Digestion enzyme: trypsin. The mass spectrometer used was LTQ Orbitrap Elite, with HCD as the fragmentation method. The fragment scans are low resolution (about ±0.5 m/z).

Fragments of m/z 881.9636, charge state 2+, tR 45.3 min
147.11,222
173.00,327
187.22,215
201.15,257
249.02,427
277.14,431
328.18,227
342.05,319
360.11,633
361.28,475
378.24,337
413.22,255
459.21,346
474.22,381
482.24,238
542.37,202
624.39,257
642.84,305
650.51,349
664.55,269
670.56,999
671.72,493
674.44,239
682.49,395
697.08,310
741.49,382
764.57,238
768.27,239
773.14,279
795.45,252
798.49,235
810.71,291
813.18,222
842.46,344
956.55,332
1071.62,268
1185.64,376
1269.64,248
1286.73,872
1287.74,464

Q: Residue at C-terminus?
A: Residue: lysine (K).

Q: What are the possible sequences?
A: EFTVTNDNTAPVLTLK 0.99

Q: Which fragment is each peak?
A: 147.11 -> y1 | 249.02 -> a2 | 277.14 -> b2 | 360.11 -> b3-H2O | 361.28 -> y3 | 378.24 -> b3 | 459.21 -> b4-H2O | 474.22 -> y4 | 670.56 -> y6 | 671.72 -> y6 13C | 674.44 -> b6-H2O | 741.49 -> y7 | 842.46 -> y8 | 956.55 -> y9 | 1071.62 -> y10 | 1185.64 -> y11 | 1269.64 -> y12-NH3 | 1286.73 -> y12 | 1287.74 -> y12 13C